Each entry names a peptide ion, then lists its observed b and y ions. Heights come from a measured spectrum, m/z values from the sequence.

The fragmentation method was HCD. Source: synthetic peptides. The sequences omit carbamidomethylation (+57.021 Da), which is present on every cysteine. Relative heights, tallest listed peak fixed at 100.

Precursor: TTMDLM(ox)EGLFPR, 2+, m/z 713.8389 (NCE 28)
	203.10 <52.98%> "b2"
	272.17 <100.00%> "y2"
	334.14 <1.00%> "b3"
	419.24 <60.01%> "y3"
	433.22 <4.00%> "y7++"
	449.17 <27.00%> "b4"
	489.76 <10.00%> "y8++"
	532.32 <12.00%> "y4"
	562.25 <8.00%> "b5"
	589.35 <48.00%> "y5"
	612.79 <32.01%> "y10++"
	663.32 <8.00%> "y11++"
	709.29 <4.00%> "b6"
	718.39 <56.01%> "y6"
	838.33 <4.00%> "b7"
	865.42 <68.02%> "y7"
	895.35 <3.00%> "b8"
	978.51 <38.99%> "y8"
	1008.44 <5.00%> "b9"
	1093.53 <68.99%> "y9"
	1155.51 <4.00%> "b10"
	1224.58 <58.01%> "y10"

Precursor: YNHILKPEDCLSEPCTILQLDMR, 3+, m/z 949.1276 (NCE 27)
	175.12 <3.92%> "y1"
	306.16 <27.44%> "y2"
	415.17 <21.57%> "b3"
	421.19 <11.77%> "y3"
	528.26 <19.60%> "b4"
	534.27 <9.80%> "y4"
	575.29 <1.96%> "y9++"
	623.82 <90.19%> "y10++"
	635.80 <7.84%> "b10++"
	641.34 <21.57%> "b5"
	662.33 <23.54%> "y5"
	688.34 <1.96%> "y11++"
	692.34 <13.72%> "b11++"
	735.86 <13.72%> "b12++"
	769.44 <7.84%> "b6"
	775.41 <31.37%> "y6"
	800.38 <35.30%> "b13++"
	848.90 <3.92%> "b14++"
	888.50 <9.80%> "y7"
	979.44 <3.92%> "b16++"
	989.54 <15.69%> "y8"
	995.53 <3.92%> "b8"
	1038.97 <5.88%> "y17++"
	1092.53 <3.92%> "b18++"
	1103.02 <5.88%> "y18++"
	1110.56 <3.92%> "b9"
	1149.58 <9.80%> "y9"
	1156.56 <3.92%> "b19++"
	1159.56 <11.77%> "y19++"
	1216.11 <3.92%> "y20++"
	1246.63 <100.00%> "y10"
	1270.59 <3.92%> "b10"
	1284.63 <1.96%> "y21++"
	1375.67 <9.80%> "y11"
	1383.67 <5.88%> "b11"
	1462.70 <13.72%> "y12"
	1470.70 <3.92%> "b12"
	1599.75 <25.49%> "b13"

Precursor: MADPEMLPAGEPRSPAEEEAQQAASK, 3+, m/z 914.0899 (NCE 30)
	203.08 <5.00%> "b2"
	234.14 <4.00%> "y2"
	305.18 <3.00%> "y3"
	318.11 <10.00%> "b3"
	376.22 <4.00%> "y4"
	504.28 <2.00%> "y5"
	544.21 <5.00%> "b5"
	632.34 <1.00%> "y6"
	673.32 <1.00%> "y13++"
	675.25 <7.00%> "b6"
	703.37 <2.00%> "y7"
	788.33 <11.00%> "b7"
	799.89 <11.00%> "y15++"
	892.92 <4.00%> "y17++"
	928.44 <4.00%> "y18++"
	961.46 <2.00%> "y9"
	976.97 <100.00%> "y19++"
	1033.51 <16.00%> "y20++"
	1099.03 <9.00%> "y21++"
	1163.55 <3.00%> "y22++"
	1212.08 <12.00%> "y23++"
	1269.59 <2.00%> "y24++"

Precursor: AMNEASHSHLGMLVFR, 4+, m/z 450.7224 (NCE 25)
	175.12 <21.00%> "y1"
	203.08 <15.00%> "b2"
	322.19 <28.00%> "y2"
	379.17 <4.00%> "b11+++"
	421.26 <41.99%> "y3"
	483.20 <6.00%> "b9++"
	495.25 <15.00%> "y13+++"
	533.27 <100.00%> "y14+++"
	534.34 <32.01%> "y4"
	568.25 <25.00%> "b11++"
	576.95 <54.98%> "y15+++"
	598.82 <14.00%> "y10++"
	633.77 <17.00%> "b12++"
	642.34 <34.01%> "y11++"
	665.38 <18.99%> "y5"
	677.86 <68.99%> "y12++"
	722.40 <52.00%> "y6"
	742.38 <29.00%> "y13++"
	799.40 <16.00%> "y14++"
	835.49 <11.00%> "y7"
	972.54 <4.00%> "y8"

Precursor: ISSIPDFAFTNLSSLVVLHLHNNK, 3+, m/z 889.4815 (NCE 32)
	147.11 <8.33%> "y1"
	201.12 <47.22%> "b2"
	261.16 <11.11%> "y2"
	288.16 <52.78%> "b3"
	375.20 <25.00%> "y3"
	401.24 <5.55%> "b4"
	512.26 <63.87%> "y4"
	625.34 <33.33%> "y5"
	680.89 <11.11%> "y12++"
	762.40 <66.65%> "y6"
	794.45 <8.33%> "y14++"
	844.98 <16.66%> "y15++"
	875.48 <61.13%> "y7"
	918.51 <19.45%> "y16++"
	954.03 <16.66%> "y17++"
	974.55 <52.78%> "y8"
	1027.56 <19.45%> "y18++"
	1073.62 <36.11%> "y9"
	1085.08 <11.11%> "y19++"
	1133.60 <100.00%> "y20++"
	1186.71 <13.89%> "y10"
	1273.74 <25.00%> "y11"
	1360.77 <63.87%> "y12"
	1473.85 <19.45%> "y13"
	1587.90 <22.22%> "y14"
	1688.94 <27.78%> "y15"
	1836.01 <11.11%> "y16"